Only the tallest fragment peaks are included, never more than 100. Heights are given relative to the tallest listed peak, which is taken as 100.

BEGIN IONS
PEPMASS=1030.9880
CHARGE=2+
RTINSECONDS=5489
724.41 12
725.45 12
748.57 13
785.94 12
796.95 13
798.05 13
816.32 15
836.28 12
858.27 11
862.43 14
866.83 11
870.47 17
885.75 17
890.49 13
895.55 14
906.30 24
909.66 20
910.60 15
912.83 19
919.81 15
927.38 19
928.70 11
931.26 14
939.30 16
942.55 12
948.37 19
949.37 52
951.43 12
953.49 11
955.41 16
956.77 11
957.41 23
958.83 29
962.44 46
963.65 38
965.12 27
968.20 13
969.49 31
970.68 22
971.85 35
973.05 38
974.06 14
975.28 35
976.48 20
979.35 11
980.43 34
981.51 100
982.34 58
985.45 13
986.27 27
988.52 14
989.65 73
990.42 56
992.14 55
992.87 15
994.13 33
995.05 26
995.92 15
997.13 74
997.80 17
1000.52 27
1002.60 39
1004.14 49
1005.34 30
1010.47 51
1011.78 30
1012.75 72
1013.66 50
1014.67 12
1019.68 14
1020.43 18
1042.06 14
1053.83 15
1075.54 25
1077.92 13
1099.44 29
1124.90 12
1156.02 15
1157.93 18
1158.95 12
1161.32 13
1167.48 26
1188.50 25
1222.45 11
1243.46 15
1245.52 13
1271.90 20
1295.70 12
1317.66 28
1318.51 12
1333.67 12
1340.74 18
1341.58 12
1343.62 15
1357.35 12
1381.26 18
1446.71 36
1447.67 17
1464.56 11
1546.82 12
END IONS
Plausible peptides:
1) LGC(cam)GQVEELIEEAEDELK	0.90
Mods: carbamidomethylation on C3
Elemental formula: C86H141N21O35S
Monoisotopic mass: 2059.9620 Da
Precursor error: -0.3 ppm
Intensity explained: 9%
Observed mass: 2059.961 Da
Order not shown by the fragments: L1-V6, E11-K18
Fragment assignments: 962.44 y8+; 1075.54 y9+; 1188.50 y10+; 1317.66 y11+; 1446.71 y12+; 1099.44 b10+; 1318.51 y11+ M+1; 1447.67 y12+ M+1

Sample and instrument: Proteolysis: trypsin. Frag. method: CID. Fragment m/z values are accurate only to about 0.5.